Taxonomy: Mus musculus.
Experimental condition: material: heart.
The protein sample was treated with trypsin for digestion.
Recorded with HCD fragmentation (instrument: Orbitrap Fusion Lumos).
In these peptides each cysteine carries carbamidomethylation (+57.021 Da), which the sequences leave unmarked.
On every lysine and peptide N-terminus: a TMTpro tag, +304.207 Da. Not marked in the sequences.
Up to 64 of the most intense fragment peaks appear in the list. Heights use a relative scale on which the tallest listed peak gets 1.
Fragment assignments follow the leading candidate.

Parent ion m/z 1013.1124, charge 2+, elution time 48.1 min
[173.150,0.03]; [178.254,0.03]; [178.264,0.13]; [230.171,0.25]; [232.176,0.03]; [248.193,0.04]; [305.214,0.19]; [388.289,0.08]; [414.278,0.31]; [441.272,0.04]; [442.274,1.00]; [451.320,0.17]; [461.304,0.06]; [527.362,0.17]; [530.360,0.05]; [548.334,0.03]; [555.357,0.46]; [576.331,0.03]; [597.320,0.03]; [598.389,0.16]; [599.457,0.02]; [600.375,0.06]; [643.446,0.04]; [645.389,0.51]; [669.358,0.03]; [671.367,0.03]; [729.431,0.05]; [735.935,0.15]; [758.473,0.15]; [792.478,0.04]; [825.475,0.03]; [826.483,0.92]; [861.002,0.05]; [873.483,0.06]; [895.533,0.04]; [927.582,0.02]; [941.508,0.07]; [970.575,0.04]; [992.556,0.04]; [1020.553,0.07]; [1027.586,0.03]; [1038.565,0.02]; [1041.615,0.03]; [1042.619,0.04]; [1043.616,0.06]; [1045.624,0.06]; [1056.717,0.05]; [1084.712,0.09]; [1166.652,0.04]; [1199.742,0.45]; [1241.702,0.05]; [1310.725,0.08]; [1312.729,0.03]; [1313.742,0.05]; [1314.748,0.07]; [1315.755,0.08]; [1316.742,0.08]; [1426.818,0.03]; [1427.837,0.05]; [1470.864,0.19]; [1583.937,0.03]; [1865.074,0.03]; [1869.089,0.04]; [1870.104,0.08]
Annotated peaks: b1 = 442.27, y4 = 826.48, internal PKD = 645.39, b2 = 555.36, b5 = 1199.74, a1 = 414.28, y7 = 1470.86, cleaved tag = 305.21, a2 = 527.36, y1 = 451.32, y2 = 598.39, internal LPKD = 758.47, y7(2+) = 735.94, b4 = 1084.71, internal PKDPMF = 1020.55, y5 = 941.51, internal PKDPM = 873.48, b5(2+) = 600.38, b7 = 1427.84, y3 = 729.43, a4 = 1056.72, internal PK = 530.36, y8(2+) = 792.48, internal LPK = 643.45, internal KD = 548.33, y8 = 1583.94
Putative peptide: HLPKDPMFK
Certainty: 99%
Mods: only the fixed ones | Elemental formula: C76[13C]21H156N16[15N]6O21S | Precursor error: +2.0 ppm | Bonds covered: 7 of 8 | Observed mass: 2024.210 Da | Order not shown by the fragments: P3-K4